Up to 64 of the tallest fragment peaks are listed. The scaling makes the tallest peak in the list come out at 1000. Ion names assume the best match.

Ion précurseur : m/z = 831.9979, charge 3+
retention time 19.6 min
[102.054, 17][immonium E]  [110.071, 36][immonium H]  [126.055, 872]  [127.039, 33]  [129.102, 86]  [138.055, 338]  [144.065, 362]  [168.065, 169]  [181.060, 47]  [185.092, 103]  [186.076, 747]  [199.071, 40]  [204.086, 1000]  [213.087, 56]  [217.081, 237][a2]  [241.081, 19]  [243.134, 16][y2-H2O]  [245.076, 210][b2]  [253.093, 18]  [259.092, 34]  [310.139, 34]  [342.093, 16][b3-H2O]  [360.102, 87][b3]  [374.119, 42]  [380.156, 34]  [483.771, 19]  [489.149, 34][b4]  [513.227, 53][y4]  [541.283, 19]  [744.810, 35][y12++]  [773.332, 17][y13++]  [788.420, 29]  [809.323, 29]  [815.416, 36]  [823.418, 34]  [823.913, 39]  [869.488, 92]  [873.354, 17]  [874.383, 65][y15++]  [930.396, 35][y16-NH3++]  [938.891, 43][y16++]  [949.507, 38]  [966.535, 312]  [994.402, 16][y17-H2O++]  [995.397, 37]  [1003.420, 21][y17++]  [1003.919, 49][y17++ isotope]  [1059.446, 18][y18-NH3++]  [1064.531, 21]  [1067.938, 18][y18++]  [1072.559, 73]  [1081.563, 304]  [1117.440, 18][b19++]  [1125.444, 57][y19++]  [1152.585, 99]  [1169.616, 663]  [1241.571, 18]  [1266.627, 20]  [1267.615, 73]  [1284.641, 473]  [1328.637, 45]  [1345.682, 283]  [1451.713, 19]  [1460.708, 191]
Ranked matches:
#1 DEDEEETTGKAEEHEHDHDEL - probable
Mods: none | Formula: C99H144N28O48 | Theoretical neutral mass: 2492.9688 Da | Error: +1.2 ppm | Backbone bonds with an ion: 9 of 20 | Protein match: Calreticulin (LOC103507061, A0A3Q0IT49) | Observed mass: 2492.972 Da | Order not fixed by the main ion series: D1-E2, K10-D17, H18-D19, E20-L21

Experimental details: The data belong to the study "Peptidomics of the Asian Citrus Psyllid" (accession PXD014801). This one is from Diaphorina citri. Digestion: none; peptides measured without protease treatment. Spectrometer: Orbitrap Fusion Lumos.